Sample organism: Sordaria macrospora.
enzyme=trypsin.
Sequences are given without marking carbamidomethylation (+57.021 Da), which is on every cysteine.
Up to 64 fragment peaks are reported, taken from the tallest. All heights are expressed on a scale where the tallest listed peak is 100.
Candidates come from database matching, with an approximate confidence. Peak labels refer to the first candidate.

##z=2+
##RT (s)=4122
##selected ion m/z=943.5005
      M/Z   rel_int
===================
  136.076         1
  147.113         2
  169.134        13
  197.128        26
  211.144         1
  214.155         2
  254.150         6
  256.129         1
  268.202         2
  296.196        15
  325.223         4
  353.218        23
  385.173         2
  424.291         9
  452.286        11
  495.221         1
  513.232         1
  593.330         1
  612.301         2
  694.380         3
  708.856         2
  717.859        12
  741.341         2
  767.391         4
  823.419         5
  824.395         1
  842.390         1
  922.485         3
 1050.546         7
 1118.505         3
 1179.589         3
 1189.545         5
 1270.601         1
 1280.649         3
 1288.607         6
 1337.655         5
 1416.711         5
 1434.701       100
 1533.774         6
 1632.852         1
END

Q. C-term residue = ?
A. Residue: lysine (K).

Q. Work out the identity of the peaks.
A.
147.113,y1
169.134,int(VP-CO)
197.128,int(VP)
254.150,b3
256.129,int(PGT)
296.196,int(VPV)
325.223,a4
353.218,b4
385.173,int(PGTE)
424.291,a5
452.286,b5
513.232,int(PGTEGA)
593.330,y5
694.380,y6
708.856,y14-H2O²⁺
717.859,y14²⁺
767.391,y15²⁺
823.419,y7
922.485,y8
1050.546,y10
1179.589,y11
1280.649,y12
1337.655,y13
1416.711,y14-H2O
1434.701,y14
1533.774,y15
1632.852,y16

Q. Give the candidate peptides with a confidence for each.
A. GVPVVPGTEGAVETFEAVK
Reliability: almost certain, 99%